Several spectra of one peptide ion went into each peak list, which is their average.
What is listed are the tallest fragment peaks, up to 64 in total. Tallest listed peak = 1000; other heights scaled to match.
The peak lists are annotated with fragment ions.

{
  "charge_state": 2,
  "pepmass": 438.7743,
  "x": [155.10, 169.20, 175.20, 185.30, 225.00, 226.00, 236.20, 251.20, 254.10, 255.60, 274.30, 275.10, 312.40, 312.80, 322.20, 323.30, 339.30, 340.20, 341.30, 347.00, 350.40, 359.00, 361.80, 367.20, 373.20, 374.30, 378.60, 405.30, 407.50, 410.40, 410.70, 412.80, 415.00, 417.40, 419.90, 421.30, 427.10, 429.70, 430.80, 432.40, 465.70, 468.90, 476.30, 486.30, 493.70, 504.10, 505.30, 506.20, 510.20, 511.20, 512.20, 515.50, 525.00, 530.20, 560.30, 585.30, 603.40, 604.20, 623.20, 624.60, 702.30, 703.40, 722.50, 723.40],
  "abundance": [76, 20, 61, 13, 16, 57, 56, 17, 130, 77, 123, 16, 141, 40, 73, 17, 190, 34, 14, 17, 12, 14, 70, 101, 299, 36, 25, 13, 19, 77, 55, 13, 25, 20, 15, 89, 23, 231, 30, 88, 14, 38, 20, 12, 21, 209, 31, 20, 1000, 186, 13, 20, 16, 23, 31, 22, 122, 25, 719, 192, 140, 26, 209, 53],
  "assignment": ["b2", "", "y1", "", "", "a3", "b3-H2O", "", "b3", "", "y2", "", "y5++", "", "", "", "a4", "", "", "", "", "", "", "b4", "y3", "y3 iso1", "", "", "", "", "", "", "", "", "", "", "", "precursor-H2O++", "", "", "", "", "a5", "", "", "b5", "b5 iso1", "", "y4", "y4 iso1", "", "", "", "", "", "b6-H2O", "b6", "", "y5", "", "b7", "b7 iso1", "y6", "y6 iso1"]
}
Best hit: GPVLHVVR - 99%
Chemical formula: C40H69N13O9
Monoisotopic mass: 875.5341 Da
Explained intensity: 76%
Species: Escherichia coli
Residues the ladder does not order: G1-P2

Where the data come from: Organism: Escherichia coli. Method used for fragmentation: CID. Fragment m/z values are accurate only to about 0.5.